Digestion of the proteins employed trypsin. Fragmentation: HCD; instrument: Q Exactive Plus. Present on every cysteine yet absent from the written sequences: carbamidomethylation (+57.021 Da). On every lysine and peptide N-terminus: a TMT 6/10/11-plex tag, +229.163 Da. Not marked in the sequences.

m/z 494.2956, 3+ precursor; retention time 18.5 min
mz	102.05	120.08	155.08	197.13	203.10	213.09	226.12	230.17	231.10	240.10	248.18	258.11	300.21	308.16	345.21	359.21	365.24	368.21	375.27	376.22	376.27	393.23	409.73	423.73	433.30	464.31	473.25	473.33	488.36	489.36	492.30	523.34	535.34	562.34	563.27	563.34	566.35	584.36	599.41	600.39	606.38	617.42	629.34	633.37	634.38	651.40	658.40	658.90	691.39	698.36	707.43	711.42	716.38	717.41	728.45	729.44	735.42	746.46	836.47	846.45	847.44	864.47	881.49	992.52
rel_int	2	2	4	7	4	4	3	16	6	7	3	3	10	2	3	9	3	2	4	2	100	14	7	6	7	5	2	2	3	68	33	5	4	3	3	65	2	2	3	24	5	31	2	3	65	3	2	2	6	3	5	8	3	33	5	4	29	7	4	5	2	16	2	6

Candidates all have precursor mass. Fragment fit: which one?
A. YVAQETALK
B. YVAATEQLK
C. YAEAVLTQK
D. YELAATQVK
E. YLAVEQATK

Option B, YVAATEQLK. Count the b and y ions that match: 7 for A, 11 for B, 2 for C, 2 for D and 2 for E.

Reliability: 0.99
Peak labels: 102.05 imm. E, 203.10 internal TE-CO, 213.09 internal TE-H2O, 230.17 tag ion, 231.10 internal TE, 240.10 internal EQ-H2O, 258.11 internal EQ, 365.24 a1, 376.27 y1, 393.23 b1, 464.31 a2, 489.36 y2, 492.30 b2, 535.34 a3, 563.34 b3, 599.41 y3-H2O, 600.39 y3-NH3, 606.38 a4, 617.42 y3, 634.38 b4, 707.43 a5, 717.41 b5-H2O, 728.45 y4-H2O, 729.44 y4-NH3, 735.42 b5, 746.46 y4, 836.47 a6, 846.45 b6-H2O, 864.47 b6, 992.52 b7